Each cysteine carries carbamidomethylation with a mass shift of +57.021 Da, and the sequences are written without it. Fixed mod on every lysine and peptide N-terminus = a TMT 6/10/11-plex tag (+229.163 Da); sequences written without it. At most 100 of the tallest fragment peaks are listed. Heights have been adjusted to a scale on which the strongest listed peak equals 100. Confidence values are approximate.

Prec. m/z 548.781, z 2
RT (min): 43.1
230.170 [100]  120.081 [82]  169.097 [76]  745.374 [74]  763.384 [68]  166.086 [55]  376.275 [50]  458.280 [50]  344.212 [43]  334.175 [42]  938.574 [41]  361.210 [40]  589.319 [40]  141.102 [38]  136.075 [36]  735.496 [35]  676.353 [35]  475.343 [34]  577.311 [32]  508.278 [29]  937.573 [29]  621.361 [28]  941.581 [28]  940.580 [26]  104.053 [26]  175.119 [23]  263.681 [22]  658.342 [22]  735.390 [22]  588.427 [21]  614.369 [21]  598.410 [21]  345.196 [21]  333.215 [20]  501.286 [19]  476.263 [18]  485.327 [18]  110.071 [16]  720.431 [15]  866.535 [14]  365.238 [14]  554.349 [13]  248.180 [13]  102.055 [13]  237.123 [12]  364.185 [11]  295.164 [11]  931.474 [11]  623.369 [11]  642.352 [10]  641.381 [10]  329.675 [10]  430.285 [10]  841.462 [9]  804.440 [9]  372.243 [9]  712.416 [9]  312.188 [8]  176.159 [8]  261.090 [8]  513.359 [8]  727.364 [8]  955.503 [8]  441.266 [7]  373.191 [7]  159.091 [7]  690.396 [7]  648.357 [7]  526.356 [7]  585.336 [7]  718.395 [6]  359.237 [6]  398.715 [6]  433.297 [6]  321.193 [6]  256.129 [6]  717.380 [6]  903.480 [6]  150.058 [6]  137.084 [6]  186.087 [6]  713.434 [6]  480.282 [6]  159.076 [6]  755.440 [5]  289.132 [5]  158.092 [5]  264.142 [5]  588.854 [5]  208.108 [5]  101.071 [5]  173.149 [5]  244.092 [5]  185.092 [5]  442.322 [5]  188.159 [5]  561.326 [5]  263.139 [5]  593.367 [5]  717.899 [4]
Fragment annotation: y1 = 166.086, y2 = 237.123, y3 = 334.175, b1 = 345.196, b2 = 458.280, b3 = 589.319, b4 = 676.353, b5 = 763.384, b7 = 931.474, b4-H2O = 658.342, b5-H2O = 745.374, a2 = 430.285, a3 = 561.326, a4 = 648.357, a5 = 735.390, a7 = 903.480, internal SPA = 256.129, immonium M = 104.053, immonium F = 120.081, intact tag = 230.170
Suggested sequence: DIMSSPAF (0.99)
Modifications: only the fixed ones
Explained intensity: 37%
Source protein: CBS domain-containing protein (DQK91_10005, A0A6P1ZHV5)
Position in protein: 80-87
Organism: Oceanidesulfovibrio marinus
Cleavage: one end was not made by the enzyme
Stretches of unproven order: none

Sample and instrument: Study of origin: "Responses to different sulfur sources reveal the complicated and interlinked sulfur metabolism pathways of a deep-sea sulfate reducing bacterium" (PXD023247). The sample derives from Oceanidesulfovibrio marinus. The sample: run type: fraction series; strain: CS1; material: cells. enzyme=trypsin. Data were collected with HCD fragmentation on Q Exactive Plus.